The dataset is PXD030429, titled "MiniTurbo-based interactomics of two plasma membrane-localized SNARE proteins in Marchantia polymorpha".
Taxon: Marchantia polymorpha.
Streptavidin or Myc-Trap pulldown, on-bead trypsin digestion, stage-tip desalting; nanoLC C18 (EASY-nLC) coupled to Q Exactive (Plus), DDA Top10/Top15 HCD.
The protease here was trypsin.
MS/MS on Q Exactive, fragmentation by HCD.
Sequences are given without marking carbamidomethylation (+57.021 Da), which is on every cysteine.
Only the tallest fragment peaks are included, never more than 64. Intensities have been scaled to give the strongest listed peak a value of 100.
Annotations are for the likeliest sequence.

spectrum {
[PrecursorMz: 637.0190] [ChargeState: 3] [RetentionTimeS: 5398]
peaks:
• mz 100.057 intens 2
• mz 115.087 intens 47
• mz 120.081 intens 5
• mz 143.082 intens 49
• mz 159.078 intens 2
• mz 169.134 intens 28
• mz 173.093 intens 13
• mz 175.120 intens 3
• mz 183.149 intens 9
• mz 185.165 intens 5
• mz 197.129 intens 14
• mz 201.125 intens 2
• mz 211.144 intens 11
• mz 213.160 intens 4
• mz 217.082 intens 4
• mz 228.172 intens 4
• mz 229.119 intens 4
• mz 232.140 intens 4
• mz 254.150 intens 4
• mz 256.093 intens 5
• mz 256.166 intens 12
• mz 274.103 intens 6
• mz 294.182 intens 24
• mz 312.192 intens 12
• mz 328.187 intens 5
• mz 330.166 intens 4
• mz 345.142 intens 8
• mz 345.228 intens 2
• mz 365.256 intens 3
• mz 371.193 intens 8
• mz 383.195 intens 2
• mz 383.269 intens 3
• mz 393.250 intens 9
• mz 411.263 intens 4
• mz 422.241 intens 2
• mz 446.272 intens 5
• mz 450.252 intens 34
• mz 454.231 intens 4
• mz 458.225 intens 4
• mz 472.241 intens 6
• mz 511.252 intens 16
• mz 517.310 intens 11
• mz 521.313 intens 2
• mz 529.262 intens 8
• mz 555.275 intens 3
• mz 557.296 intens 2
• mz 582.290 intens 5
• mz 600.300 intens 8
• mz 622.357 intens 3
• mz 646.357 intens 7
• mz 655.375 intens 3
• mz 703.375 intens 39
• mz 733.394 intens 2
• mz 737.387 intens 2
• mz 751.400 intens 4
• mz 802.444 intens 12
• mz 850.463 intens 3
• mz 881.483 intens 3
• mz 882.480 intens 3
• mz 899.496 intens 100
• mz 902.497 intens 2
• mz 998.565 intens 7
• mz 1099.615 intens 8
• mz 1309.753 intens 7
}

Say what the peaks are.
y_9 = 899.496 | b_1 = 143.082 | a_1 = 115.087 | y_7 = 703.375 | y_9(2+) = 450.252 | internal-VP-CO = 169.134 | internal-PLT-H2O = 294.182 | b_5-H2O = 511.252 | internal-VP = 197.129 | internal-AT = 173.093 | internal-PLT = 312.192 | y_8 = 802.444 | b_2 = 256.166 | y_5 = 517.310 | internal-PL = 211.144 | internal-PL-CO = 183.149 | y_11 = 1099.615 | b_6 = 600.300 | b_5 = 529.262 | internal-DTGA = 345.142 | b_3 = 371.193 | y_13 = 1309.753 | y_6 = 646.357 | y_10 = 998.565 | internal-DTG = 274.103 | b_4 = 472.241 | b_6-H2O = 582.290 | y_4 = 446.272 | internal-DTG-H2O = 256.093 | internal-ID = 229.119 | b_4-H2O = 454.231 | a_2 = 228.172 | internal-IDT = 330.166 | internal-DT = 217.082 | internal-PLTV = 411.263 | internal-PVG = 254.150 | y_2 = 232.140 | y_13(2+) = 655.375 | y_1 = 175.120 | internal-PVGEAT = 555.275 | y_9-H2O M+1 = 882.480 | y_9-H2O = 881.483 | y_3 = 345.228 | internal-TV = 201.125 | internal-TG = 159.078 | internal-PVGE = 383.195

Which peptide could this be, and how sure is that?
#1 [+43.0058]-VIDTGAPLTVPVGEATLGR, 85%
#2 another sequence or form, 15%

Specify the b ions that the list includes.
b1, b2, b3, b4, b5 and b6.